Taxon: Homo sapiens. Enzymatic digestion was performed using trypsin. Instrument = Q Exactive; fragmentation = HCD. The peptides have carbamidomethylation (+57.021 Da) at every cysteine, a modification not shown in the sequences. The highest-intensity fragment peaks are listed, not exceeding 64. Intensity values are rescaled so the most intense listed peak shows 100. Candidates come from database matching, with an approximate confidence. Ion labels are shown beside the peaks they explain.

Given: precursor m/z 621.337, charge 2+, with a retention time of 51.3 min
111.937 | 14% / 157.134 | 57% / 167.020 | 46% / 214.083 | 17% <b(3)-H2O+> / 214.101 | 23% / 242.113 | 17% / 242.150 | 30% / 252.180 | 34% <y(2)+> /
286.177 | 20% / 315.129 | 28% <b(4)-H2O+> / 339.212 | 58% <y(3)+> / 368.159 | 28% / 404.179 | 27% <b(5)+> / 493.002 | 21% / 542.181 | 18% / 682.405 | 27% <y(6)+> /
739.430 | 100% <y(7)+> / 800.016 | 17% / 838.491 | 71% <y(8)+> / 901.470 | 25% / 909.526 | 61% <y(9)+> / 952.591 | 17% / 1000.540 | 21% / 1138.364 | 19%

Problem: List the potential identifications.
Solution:
1. SGSTAVGVMISPK[+8.0142] 99%

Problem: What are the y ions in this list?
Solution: y2, y3, y6, y7, y8 and y9.